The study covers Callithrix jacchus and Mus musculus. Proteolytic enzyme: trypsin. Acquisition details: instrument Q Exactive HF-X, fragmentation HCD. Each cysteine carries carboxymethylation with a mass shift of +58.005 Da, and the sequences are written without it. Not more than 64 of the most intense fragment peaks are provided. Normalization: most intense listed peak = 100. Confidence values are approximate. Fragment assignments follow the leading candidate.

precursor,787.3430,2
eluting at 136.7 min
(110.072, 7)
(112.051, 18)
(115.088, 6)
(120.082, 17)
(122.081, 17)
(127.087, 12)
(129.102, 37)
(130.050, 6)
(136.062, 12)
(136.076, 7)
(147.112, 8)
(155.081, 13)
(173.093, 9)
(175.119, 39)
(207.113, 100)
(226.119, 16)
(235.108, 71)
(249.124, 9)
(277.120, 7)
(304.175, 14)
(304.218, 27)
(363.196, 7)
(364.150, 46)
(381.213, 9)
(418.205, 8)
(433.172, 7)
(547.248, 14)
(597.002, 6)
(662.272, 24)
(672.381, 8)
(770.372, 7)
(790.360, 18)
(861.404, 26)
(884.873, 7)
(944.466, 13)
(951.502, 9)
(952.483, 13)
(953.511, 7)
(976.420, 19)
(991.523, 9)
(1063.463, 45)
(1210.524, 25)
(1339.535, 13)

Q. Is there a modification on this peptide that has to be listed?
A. No modifications to list.

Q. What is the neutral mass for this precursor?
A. The calculation (m/z − 1.00728) × 2 returns 1572.671 Da.

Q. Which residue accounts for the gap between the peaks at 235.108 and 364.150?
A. It works out to 129.042, which fits glutamate (E) (residue mass 129.043).

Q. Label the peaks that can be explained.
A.
mz,ion
175.119,y1 +R
418.205,y3 +NE
547.248,y4 +E
662.272,y5 +D
790.360,y6 +K
861.404,y7 +A
1063.463,y9 +SD
1210.524,y10 +F
235.108,b2 +SF
364.150,b3 +E
207.113,a2
120.082,F immonium

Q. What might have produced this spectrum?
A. SFEFSDAKDENER
How sure: secure

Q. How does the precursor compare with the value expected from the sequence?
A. Error in ppm: +1.4 (calculated m/z 787.3419).

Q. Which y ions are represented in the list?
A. y1, y3, y4, y5, y6, y7, y9 and y10.

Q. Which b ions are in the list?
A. b2 and b3.